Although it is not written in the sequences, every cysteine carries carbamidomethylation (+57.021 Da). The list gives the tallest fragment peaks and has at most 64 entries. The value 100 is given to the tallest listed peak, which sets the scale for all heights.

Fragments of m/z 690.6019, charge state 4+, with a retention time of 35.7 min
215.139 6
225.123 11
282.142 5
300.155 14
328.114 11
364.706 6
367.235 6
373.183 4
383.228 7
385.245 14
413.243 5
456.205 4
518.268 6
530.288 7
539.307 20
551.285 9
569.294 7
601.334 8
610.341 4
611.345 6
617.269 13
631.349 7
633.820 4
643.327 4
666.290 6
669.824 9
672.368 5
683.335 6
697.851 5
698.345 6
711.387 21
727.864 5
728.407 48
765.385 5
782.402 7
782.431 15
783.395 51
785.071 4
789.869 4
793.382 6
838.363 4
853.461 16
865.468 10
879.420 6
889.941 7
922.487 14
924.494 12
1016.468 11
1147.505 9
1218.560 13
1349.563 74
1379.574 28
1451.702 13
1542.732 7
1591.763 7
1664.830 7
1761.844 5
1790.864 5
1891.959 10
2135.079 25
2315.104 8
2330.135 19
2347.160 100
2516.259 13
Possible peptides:
1. ELGIPDDKLNVNGGACALGHPIGASGAR (very strong, 99%)
PTMs: only the fixed ones
Molecular formula: C116H191N37O39S
Calculated monoisotopic mass: 2758.3821 Da
Mass error: -1.3 ppm
Intensity explained: 46%
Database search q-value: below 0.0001
Organism: Caulobacter vibrioides
Measured neutral mass: 2758.378 Da
Order not shown by the fragments: E1-G3, P5-D6, D7-K8, V11-G13, G14-A15, C16-L18, G23-R28
Assigned peaks:
215.139 6 a2
225.123 11 b2-18
282.142 5 b3-18
300.155 14 b3
328.114 11 PDD internal
364.706 6 y8(2+)
367.235 6 unassigned
373.183 4 y4-17
383.228 7 unassigned
385.245 14 a4
413.243 5 b4
456.205 4 unassigned
518.268 6 y6
530.288 7 unassigned
539.307 20 unassigned
551.285 9 unassigned
569.294 7 PDDKL internal
601.334 8 unassigned
610.341 4 unassigned
611.345 6 unassigned
617.269 13 unassigned
631.349 7 y7
633.820 4 y13(2+)
643.327 4 unassigned
666.290 6 unassigned
669.824 9 unassigned
672.368 5 unassigned
683.335 6 PDDKLN internal
697.851 5 y15(2+)
698.345 6 unassigned
711.387 21 y8-17
727.864 5 unassigned
728.407 48 y8
765.385 5 unassigned
782.402 7 unassigned
782.431 15 unassigned
783.395 51 unassigned
785.071 4 unassigned
789.869 4 unassigned
793.382 6 unassigned
838.363 4 unassigned
853.461 16 unassigned
865.468 10 y9
879.420 6 unassigned
889.941 7 y19(2+)
922.487 14 y10
924.494 12 unassigned
1016.468 11 unassigned
1147.505 9 unassigned
1218.560 13 unassigned
1349.563 74 unassigned
1379.574 28 unassigned
1451.702 13 unassigned
1542.732 7 unassigned
1591.763 7 unassigned
1664.830 7 y18
1761.844 5 y19-17
1790.864 5 unassigned
1891.959 10 y20
2135.079 25 y22
2315.104 8 unassigned
2330.135 19 y24-17
2347.160 100 y24
2516.259 13 unassigned

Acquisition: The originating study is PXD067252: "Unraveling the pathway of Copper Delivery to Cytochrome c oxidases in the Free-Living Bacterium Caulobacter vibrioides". Organism of origin: Caulobacter vibrioides NA1000. Sample details: strain: NA1000; material: whole cells. The protein sample was treated with trypsin for digestion. Acquired on timsTOF Pro.